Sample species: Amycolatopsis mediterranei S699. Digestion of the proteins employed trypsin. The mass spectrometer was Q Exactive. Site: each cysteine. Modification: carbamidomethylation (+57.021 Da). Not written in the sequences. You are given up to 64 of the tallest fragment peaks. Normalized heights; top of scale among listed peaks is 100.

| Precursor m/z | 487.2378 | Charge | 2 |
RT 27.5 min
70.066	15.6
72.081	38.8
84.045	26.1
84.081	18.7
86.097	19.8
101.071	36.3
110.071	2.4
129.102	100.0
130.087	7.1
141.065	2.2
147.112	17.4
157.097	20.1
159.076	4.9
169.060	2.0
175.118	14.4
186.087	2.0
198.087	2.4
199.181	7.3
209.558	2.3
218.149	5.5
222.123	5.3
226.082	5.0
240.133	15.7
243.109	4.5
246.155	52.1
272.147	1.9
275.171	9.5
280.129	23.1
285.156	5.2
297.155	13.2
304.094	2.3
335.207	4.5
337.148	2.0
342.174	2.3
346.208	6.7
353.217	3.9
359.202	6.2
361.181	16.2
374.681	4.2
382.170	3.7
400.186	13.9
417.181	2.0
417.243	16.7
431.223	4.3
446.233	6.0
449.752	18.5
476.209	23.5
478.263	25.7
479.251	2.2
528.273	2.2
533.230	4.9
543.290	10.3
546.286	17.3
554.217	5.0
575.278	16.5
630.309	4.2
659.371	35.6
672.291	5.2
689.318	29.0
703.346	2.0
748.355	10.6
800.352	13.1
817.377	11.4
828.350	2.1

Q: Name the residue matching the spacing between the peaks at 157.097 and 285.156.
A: The distance between the peaks is 128.059, which fits the residue mass of glutamine (Q), 128.059.

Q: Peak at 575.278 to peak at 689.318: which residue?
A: A residue mass of 114.043, that of asparagine (N), matches the observed gap of 114.040.

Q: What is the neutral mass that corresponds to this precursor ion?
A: (m/z − 1.00728) × 2 = 972.461 Da.

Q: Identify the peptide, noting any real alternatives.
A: GVQNVDDAR [0.99]

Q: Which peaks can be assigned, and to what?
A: a2 at 129.102; y2 at 246.155; imm. V at 72.081; imm. Q at 101.071; y6 at 689.318; imm. Q-NH3 at 84.045; y4 at 476.209; b2 at 157.097; y5 at 575.278; y3 at 361.181; y1 at 175.118; y7-H2O++ at 400.186; y7-NH3 at 800.352; y7 at 817.377; y6-NH3 at 672.291; b3 at 285.156; int QN at 243.109; b4-NH3 at 382.170; int VQN at 342.174

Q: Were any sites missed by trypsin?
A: The peptide contains none.

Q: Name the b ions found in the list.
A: b2 and b3.